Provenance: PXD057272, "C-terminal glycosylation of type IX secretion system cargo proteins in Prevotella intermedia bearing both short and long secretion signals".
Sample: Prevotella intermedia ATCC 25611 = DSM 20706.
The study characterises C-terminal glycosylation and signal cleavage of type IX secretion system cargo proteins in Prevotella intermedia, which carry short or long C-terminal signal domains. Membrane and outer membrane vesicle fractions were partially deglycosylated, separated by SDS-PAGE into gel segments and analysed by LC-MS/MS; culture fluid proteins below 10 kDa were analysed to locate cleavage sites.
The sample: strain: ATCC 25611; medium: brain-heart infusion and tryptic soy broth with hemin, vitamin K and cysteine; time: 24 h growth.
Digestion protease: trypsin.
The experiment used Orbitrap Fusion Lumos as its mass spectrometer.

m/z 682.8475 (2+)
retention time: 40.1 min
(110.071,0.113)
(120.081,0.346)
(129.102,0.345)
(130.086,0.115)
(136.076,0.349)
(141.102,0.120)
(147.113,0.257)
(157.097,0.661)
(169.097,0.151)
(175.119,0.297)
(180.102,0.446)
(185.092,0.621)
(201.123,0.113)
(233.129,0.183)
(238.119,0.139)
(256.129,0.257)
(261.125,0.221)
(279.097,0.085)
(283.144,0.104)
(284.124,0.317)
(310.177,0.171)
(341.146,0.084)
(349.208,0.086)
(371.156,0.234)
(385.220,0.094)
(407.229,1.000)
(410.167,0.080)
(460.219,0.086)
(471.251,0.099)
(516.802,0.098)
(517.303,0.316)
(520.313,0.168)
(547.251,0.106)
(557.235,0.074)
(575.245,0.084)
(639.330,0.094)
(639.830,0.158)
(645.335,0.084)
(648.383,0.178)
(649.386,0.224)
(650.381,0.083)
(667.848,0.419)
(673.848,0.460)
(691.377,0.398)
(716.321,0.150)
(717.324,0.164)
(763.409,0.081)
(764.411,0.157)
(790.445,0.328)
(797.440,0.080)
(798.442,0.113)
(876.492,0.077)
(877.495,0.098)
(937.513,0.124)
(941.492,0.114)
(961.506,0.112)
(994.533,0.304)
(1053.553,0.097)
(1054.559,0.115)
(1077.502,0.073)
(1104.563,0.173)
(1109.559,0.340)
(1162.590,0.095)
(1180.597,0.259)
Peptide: SPAN[Deamidated]GFVGNLPYK (very strong)
Calculated mass: 1363.6772 Da
Share of listed intensity explained: 60%
Backbone bonds with an ion: 11 of 12
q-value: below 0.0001
Marked peaks: 120.081 immonium F, 129.102 y1-H2O, 130.086 y1-NH3, 136.076 immonium Y, 141.102 internal-PA-CO, 147.113 y1, 157.097 a2, 169.097 internal-PA, 185.092 b2, 233.129 internal-PY-CO, 238.119 b3-H2O, 256.129 b3, 261.125 internal-PY, 284.124 internal-PAN[Deamidated], 310.177 y2, 341.146 internal-PAN[Deamidated]G, 371.156 b4, 407.229 y3, 410.167 b5-H2O, 520.313 y4, 547.251 a6, 557.235 b6-H2O, 575.245 b6, 639.330 y12^2, 691.377 y6, 790.445 y7, 937.513 y8, 994.533 y9, 1109.559 y10, 1180.597 y11